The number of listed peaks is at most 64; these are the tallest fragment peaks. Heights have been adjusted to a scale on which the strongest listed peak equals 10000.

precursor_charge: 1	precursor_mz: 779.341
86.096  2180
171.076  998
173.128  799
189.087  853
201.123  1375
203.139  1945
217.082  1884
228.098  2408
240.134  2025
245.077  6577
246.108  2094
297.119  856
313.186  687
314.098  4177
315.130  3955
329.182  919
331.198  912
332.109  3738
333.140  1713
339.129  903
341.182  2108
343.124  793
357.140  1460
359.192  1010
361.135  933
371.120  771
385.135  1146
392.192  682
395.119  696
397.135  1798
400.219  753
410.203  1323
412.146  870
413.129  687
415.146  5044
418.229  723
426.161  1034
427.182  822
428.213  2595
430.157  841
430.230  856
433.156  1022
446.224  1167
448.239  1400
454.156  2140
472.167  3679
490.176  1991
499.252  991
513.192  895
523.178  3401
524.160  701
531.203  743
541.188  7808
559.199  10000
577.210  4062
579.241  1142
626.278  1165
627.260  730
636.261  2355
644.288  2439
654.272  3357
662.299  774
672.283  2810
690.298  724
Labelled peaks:
203.139: y2 +IA
448.239: y5 +TGS
245.077: b2 +DE
332.109: b3 +S
433.156: b4 +T
490.176: b5 +G
577.210: b6 +S
690.298: b7 +I
329.182: y4-18
430.230: y5-18
415.146: b4-18
472.167: b5-18
559.199: b6-18
672.283: b7-18
217.082: a2
662.299: a7
228.098: int. STG-18
246.108: int. STG
333.140: int. STGS
359.192: int. TGSI
86.096: immonium L/I
Peptide: DESTGSIA (prob. 0.99)
PTMs: none; Intensity explained: 46%; Bond coverage: 6 of 7; Protein match: Fructose-bisphosphate aldolase A (ALDOA, P04075); Protein positions: 34-41; Organism: Homo sapiens; Observed mass: 778.334 Da; Order taken from the database: D1-E2

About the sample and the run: Origin (species): Homo sapiens. Conditions of this sample: strain: LP-1; material: cell line MHC class I immunopeptides; extract: 50% acetonitrile C18 elution. The analysis was done without digesting the sample with a protease. Tandem mass spectra were obtained on Q Exactive by means of HCD fragmentation.